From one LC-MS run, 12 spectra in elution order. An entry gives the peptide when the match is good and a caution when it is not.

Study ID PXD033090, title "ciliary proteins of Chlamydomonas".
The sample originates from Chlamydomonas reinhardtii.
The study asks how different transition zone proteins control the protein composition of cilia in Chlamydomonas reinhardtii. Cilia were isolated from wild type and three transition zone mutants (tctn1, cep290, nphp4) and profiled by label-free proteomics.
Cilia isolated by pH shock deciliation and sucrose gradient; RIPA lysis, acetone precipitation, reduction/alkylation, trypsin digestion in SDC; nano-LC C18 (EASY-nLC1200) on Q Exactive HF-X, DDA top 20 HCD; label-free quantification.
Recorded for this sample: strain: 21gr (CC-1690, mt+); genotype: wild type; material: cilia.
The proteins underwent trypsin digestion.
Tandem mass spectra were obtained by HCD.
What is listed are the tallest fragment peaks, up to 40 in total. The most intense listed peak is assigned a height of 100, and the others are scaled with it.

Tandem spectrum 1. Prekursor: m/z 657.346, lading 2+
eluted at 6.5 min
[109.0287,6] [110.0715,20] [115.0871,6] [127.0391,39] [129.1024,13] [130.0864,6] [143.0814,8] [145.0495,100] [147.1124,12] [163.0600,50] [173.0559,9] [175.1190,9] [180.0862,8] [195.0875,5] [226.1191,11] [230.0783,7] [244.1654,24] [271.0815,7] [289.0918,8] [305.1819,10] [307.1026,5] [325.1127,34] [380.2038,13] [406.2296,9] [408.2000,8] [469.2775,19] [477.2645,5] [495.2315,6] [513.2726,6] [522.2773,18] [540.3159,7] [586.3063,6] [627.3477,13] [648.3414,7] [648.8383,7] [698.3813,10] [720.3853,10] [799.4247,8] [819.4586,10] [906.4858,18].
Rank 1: AAAGHSVSGVATGTK
ID confidence: secure
Other possibilities: none close
Annotated peaks: 110.0715 is immonium H; 115.0871 is a2; 129.1024 is y1-H2O; 130.0864 is y1-NH3; 143.0814 is b2; 147.1124 is y1; 305.1819 is y3; 380.2038 is a5; 406.2296 is y4; 408.2000 is b5; 477.2645 is y5; 495.2315 is b6; 513.2726 is y11-H2O^2+; 522.2773 is y11^2+; 586.3063 is y13^2+; 648.3414 is precursor-H2O^2+; 648.8383 is precursor-NH3^2+; 720.3853 is y8; 819.4586 is y9; 906.4858 is y10

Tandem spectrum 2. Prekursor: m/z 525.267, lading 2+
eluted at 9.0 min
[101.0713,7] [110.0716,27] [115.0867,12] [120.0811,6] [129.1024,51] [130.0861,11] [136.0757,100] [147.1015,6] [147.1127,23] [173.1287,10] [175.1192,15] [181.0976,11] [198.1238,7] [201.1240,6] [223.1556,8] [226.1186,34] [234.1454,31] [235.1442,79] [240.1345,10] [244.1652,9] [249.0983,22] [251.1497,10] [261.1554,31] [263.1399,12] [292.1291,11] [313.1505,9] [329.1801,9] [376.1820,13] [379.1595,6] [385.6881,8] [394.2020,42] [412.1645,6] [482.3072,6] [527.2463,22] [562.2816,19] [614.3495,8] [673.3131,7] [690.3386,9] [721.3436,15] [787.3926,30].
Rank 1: YVPQSVN[+0.9840]NK
ID confidence: probable
Other possibilities: none close
Annotated peaks: 101.0713 is immonium Q; 129.1024 is y1-H2O; 130.0861 is y1-NH3; 136.0757 is immonium Y; 147.1127 is y1; 198.1238 is int(PQ-CO); 226.1186 is int(PQ); 235.1442 is a2; 261.1554 is y2; 263.1399 is b2; 313.1505 is int(PQS); 376.1820 is y3; 385.6881 is y7-NH3^2+; 394.2020 is y7^2+; 527.2463 is int(PQSVN[+0.9840]); 562.2816 is y5; 673.3131 is y6-NH3; 690.3386 is y6; 787.3926 is y7

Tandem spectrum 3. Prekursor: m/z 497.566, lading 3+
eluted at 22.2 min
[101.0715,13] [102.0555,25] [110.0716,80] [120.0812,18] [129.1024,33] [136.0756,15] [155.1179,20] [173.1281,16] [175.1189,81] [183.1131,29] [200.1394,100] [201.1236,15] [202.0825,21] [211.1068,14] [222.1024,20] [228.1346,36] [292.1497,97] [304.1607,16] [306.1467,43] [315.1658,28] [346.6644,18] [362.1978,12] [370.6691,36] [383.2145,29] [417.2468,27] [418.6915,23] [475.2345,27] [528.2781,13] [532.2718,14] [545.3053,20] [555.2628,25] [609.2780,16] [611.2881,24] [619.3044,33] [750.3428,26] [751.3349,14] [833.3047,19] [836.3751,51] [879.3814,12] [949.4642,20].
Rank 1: RMWHEMSEVER as its M+1 isotope
ID confidence: probable
Other possibilities: none close
Annotated peaks: 102.0555 is immonium E; 110.0716 is immonium H; 175.1189 is y1; 304.1607 is y2; 306.1467 is b4^2+; 370.6691 is b5^2+; 532.2718 is y4; 611.2881 is b4; 619.3044 is y5; 750.3428 is y6; 879.3814 is y7

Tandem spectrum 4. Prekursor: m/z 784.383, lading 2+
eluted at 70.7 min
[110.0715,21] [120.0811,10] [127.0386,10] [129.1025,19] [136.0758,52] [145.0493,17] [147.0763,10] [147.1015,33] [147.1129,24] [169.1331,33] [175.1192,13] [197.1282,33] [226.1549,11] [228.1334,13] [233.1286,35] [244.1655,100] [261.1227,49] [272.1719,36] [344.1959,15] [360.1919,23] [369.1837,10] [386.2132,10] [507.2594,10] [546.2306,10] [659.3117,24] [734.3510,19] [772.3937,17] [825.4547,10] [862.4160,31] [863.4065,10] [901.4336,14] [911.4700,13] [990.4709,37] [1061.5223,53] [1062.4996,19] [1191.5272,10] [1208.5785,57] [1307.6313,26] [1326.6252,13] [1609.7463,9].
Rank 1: YPVFAQQNYANPR
ID confidence: probable
Other possibilities: none close
Annotated peaks: 120.0811 is immonium F; 136.0758 is immonium Y; 169.1331 is int(PV-CO); 175.1192 is y1; 197.1282 is int(PV); 233.1286 is a2; 261.1227 is b2; 272.1719 is y2; 344.1959 is int(PVF); 360.1919 is b3; 369.1837 is y3-NH3; 386.2132 is y3; 507.2594 is b4; 734.3510 is y6; 862.4160 is y7; 990.4709 is y8; 1061.5223 is y9; 1208.5785 is y10; 1307.6313 is y11

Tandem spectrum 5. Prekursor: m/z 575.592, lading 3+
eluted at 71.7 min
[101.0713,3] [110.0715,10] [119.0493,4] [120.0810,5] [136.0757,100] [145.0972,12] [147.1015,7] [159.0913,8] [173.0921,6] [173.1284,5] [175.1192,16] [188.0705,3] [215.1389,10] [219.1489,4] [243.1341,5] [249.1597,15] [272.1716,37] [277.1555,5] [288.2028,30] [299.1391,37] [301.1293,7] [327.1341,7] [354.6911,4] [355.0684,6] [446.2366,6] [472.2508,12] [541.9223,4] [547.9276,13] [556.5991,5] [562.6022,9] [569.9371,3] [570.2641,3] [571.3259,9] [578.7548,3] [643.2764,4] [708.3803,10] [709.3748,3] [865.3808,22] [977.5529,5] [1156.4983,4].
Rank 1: YYLEDDSMHVAEPR
ID confidence: secure
Other possibilities: none close
Annotated peaks: 110.0715 is immonium H; 136.0757 is immonium Y; 175.1192 is y1; 215.1389 is int(LE-CO); 243.1341 is int(LE); 272.1716 is y2; 277.1555 is y5-H2O^2+; 299.1391 is a2; 327.1341 is b2; 354.6911 is y6^2+; 472.2508 is y4; 571.3259 is y5; 578.7548 is y10^2+; 643.2764 is y11^2+; 708.3803 is y6; 1156.4983 is y10

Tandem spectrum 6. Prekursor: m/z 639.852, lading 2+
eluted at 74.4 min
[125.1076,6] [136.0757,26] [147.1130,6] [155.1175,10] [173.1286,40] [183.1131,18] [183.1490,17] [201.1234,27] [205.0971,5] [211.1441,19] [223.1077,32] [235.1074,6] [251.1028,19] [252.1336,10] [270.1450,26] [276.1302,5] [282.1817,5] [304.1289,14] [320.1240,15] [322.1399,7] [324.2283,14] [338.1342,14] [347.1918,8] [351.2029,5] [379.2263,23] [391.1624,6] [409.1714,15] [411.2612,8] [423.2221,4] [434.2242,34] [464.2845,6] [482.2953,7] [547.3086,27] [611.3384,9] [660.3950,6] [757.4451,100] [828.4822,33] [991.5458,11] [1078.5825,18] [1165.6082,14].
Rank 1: LSSYAPIISAEK
ID confidence: secure
Other possibilities: none close
Annotated peaks: 136.0757 is immonium Y; 147.1130 is y1; 173.1286 is a2; 183.1131 is b2-H2O; 183.1490 is int(PI-CO); 201.1234 is b2; 211.1441 is int(PI); 223.1077 is int(SY-CO); 235.1074 is int(YA); 251.1028 is int(SY); 270.1450 is b3-H2O; 282.1817 is int(API); 304.1289 is int(SYA-H2O); 320.1240 is int(SSY-H2O); 322.1399 is int(SYA); 324.2283 is int(PII); 338.1342 is int(SSY); 347.1918 is y3; 379.2263 is y7^2+; 409.1714 is int(SSYA); 411.2612 is int(PIIS); 434.2242 is y4; 482.2953 is int(PIISA); 547.3086 is y5; 611.3384 is int(PIISAE); 660.3950 is y6; 757.4451 is y7; 828.4822 is y8; 991.5458 is y9; 1078.5825 is y10; 1165.6082 is y11

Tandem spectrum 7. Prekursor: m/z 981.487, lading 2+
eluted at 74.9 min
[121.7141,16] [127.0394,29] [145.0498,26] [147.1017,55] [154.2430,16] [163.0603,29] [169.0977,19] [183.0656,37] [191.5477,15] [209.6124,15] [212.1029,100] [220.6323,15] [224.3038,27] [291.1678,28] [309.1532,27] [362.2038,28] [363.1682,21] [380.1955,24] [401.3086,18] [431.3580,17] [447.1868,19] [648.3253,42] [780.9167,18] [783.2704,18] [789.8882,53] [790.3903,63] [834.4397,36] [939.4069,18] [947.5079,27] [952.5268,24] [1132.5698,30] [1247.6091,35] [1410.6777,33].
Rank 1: ATPNPAYN[+0.9840]NALSVGSAAASGK
ID confidence: uncertain
Other possibilities: ATPNPAYNN[+0.9840]ALSVGSAAASGK [uncertain]
Annotated peaks under the best match: 291.1678 is y3; 309.1532 is int(PNP); 362.2038 is y4; 447.1868 is int(PAYN[+0.9840]); 648.3253 is y8; 789.8882 is y17^2+; 790.3903 is y17^2+ 13C; 834.4397 is y10; 947.5079 is y11; 1132.5698 is y13; 1247.6091 is y14; 1410.6777 is y15

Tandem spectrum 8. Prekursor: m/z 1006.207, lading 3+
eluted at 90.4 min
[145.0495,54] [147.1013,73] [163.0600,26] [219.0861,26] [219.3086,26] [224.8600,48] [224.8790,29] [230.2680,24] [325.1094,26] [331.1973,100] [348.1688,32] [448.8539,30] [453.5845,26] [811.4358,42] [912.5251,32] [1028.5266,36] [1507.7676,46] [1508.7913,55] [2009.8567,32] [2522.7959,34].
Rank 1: none found

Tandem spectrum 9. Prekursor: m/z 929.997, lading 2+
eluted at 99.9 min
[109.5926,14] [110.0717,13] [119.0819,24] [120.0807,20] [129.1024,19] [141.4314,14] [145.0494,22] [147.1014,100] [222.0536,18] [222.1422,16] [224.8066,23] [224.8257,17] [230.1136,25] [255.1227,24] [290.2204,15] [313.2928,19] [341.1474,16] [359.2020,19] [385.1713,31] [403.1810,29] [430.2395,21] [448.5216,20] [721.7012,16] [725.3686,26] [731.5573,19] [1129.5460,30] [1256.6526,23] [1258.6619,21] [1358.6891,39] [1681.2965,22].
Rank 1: TQGTITGTLLFGHTAPSR as its M+1 isotope
ID confidence: probable
Other possibilities: none close
Annotated peaks: 110.0717 is immonium H; 120.0807 is immonium F; 230.1136 is b2; 359.2020 is y3; 430.2395 is y4; 725.3686 is y7; 1256.6526 is y12

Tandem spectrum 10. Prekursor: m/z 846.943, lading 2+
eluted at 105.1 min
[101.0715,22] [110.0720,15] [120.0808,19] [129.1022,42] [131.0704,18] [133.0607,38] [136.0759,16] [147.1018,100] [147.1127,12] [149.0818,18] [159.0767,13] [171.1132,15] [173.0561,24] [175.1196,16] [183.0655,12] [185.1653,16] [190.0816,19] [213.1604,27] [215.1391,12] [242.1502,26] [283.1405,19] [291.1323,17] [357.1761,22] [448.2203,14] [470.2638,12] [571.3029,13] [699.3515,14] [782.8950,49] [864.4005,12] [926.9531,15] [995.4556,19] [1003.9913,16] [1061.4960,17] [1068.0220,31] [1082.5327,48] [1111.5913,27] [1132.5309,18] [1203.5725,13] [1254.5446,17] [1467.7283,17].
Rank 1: KPPFDLGFGTGGVGNTK as its M+1 isotope
ID confidence: uncertain
Other possibilities: none close
Annotated peaks: 120.0808 is immonium F; 129.1022 is y1-H2O; 147.1127 is y1

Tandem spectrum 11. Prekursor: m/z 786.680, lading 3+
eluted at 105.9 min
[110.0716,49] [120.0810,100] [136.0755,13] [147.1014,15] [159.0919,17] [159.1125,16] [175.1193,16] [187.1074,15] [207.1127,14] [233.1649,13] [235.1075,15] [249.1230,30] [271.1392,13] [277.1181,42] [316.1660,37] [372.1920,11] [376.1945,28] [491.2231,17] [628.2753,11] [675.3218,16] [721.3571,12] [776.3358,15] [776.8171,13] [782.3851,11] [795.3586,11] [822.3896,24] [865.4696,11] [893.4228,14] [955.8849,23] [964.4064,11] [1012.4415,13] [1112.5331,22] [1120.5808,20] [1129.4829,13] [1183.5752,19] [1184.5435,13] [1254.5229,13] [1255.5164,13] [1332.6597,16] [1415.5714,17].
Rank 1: VSFLSGDVHC[+57.0215]AGYGMFHDSGGR as its M+2 isotope
ID confidence: probable
Other possibilities: none close
Annotated peaks: 110.0716 is immonium H; 120.0810 is immonium F; 136.0755 is immonium Y; 159.1125 is a2; 175.1193 is y1; 187.1074 is b2; 316.1660 is b3-H2O; 376.1945 is y4; 491.2231 is y5; 628.2753 is y6; 1254.5229 is y12; 1255.5164 is y12 13C

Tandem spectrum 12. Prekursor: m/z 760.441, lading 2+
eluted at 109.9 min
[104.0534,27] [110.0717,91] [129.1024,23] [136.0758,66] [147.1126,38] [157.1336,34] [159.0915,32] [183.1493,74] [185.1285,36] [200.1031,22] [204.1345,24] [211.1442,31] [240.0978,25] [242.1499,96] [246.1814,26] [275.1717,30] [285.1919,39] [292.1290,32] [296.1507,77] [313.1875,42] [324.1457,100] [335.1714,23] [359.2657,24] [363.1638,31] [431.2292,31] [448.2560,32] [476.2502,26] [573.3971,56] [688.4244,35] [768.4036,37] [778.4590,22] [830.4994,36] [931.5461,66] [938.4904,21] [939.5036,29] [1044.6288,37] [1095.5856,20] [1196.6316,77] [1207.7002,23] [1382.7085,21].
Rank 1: LAGAYLTAAN[+0.9840]TIIVK
ID confidence: secure
Other possibilities: none close
Annotated peaks: 129.1024 is y1-H2O; 136.0758 is immonium Y; 147.1126 is y1; 157.1336 is a2; 185.1285 is b2; 200.1031 is int(AGA); 242.1499 is b3; 246.1814 is y2; 285.1919 is a4; 292.1290 is int(GAY); 313.1875 is b4; 359.2657 is y3; 363.1638 is int(AGAY); 448.2560 is a5; 476.2502 is b5; 573.3971 is y5; 688.4244 is y6; 830.4994 is y8; 931.5461 is y9; 1044.6288 is y10; 1207.7002 is y11